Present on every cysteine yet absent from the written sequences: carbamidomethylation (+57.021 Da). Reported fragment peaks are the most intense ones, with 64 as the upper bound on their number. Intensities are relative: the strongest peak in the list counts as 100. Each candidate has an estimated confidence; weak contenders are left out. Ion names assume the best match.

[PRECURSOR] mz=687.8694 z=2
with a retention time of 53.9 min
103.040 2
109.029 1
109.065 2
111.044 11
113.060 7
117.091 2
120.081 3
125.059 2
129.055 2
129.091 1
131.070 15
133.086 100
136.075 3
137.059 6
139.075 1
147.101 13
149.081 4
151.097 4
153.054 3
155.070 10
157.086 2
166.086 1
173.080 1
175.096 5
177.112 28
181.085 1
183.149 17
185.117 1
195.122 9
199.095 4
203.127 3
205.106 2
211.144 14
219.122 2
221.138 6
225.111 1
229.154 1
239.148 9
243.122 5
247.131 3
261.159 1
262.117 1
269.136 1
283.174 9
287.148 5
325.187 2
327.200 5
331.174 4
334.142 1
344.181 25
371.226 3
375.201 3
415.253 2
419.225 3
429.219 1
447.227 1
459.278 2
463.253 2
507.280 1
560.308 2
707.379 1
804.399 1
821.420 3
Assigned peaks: 247.13 y2; 344.18 y3; 334.14 b3; 447.23 b4; 560.31 b5; 707.38 b6; 821.42 b7; 429.22 b4-H2O; 804.40 b7-NH3; 120.08 immonium F
Peptide: VM(ox)SLLFNPIPLD (confidence 0.90)
Chemical formula: C64H103N13O18S | Precursor error: -1.6 ppm | Share of listed intensity explained: 11% | Bond coverage: 7 of 11 | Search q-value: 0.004 | Neutral mass: 1373.724 Da | Residues whose order the peaks leave open: V1-S3, P8-I9, L11-D12

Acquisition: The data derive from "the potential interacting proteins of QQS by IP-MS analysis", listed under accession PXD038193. Organism: Arabidopsis thaliana. Sample conditions: material: anthers; time: flower stage 12-15; genotype: QQS overexpression (35S:QQS-GFP); extract: anti-GFP immunoprecipitation. The proteins underwent trypsin digestion. The mass spectrometer used was LTQ, with HCD as the fragmentation method.